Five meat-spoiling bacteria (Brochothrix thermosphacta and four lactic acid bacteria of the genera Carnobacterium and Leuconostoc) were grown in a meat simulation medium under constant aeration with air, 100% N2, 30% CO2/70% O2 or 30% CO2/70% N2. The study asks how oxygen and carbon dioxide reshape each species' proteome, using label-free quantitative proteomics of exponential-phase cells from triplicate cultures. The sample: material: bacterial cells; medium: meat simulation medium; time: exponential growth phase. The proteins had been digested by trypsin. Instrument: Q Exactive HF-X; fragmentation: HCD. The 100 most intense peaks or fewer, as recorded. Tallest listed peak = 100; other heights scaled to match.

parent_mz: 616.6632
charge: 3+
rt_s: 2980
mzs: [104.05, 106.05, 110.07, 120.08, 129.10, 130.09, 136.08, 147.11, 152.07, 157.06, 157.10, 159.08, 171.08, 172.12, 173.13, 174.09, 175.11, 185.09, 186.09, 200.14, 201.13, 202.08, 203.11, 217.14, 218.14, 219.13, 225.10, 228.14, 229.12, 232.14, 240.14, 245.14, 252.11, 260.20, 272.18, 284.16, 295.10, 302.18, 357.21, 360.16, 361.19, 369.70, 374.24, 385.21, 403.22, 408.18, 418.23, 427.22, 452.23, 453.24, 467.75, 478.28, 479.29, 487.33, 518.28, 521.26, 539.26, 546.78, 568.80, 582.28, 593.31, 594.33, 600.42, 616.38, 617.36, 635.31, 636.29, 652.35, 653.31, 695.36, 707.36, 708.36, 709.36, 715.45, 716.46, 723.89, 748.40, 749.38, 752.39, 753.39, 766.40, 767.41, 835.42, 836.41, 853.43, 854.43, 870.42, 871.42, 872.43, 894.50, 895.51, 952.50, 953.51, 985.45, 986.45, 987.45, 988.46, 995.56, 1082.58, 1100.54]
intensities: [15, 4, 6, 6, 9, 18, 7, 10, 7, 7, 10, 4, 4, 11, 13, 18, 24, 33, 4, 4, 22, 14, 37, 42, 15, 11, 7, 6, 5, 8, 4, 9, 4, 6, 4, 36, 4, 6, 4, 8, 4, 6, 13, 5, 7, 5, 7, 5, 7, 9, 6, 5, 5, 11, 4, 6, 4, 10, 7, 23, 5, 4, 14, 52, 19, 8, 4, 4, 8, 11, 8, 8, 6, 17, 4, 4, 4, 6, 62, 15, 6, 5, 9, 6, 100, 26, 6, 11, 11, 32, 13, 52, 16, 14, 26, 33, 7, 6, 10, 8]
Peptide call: no peptide assigned